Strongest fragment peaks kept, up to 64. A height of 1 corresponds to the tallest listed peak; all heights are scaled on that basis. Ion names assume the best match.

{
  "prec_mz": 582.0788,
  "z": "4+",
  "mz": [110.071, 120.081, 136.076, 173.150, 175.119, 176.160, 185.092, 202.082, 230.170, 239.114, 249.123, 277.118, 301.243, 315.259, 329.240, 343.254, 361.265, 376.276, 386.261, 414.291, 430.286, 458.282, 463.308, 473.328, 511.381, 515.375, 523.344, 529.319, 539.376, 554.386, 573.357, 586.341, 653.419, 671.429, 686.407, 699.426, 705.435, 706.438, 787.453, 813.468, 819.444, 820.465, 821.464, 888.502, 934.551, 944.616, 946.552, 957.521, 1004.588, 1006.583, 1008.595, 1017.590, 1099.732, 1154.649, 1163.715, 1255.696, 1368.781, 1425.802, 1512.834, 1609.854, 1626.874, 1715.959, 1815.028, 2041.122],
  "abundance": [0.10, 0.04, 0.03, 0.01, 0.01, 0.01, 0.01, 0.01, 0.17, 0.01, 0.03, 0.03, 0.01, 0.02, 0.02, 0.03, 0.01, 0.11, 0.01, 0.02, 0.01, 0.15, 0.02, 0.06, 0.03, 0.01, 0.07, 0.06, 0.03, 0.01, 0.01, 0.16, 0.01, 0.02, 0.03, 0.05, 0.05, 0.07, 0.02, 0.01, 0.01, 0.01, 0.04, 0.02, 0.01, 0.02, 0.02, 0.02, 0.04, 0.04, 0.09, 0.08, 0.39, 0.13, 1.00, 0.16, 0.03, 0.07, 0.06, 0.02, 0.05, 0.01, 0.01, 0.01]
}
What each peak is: [(230.170, "intact tag"), (1255.696, "y9"), (586.341, "b4"), (1154.649, "y8"), (376.276, "y1"), (110.071, "imm. H"), (1017.590, "y7"), (1425.802, "y11"), (529.319, "b3"), (1512.834, "y12"), (1626.874, "y13"), (699.426, "b5"), (1368.781, "y10"), (946.552, "y6"), (671.429, "a5"), (957.521, "b8"), (1609.854, "y13-NH3"), (414.291, "b2"), (813.468, "b6")]
Peptide: [TMT6plex]-ALDGINSGITHAGREVEK[TMT6plex] (very strong)
Modifications: a TMT 6/10/11-plex tag on the N-terminus and a TMT 6/10/11-plex tag on K18 | Calculated monoisotopic mass: 2324.2854 Da | Mass error: +0.3 ppm | Precursor neutral mass: 2324.286 Da | Stretches of unproven order: A1-L2, G13-E17

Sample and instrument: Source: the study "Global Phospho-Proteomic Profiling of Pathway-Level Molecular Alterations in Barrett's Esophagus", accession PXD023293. This sample is of Homo sapiens origin. Sample conditions: material: esophageal biopsy; multiplexed: Barrett's esophagus, paired adjacent normal and non-Barrett's control biopsies. Cleavage enzyme: trypsin. Source instrument: Q Exactive HF-X. Fragment m/z values are singly charged equivalents where a charge could be assigned, and as recorded otherwise.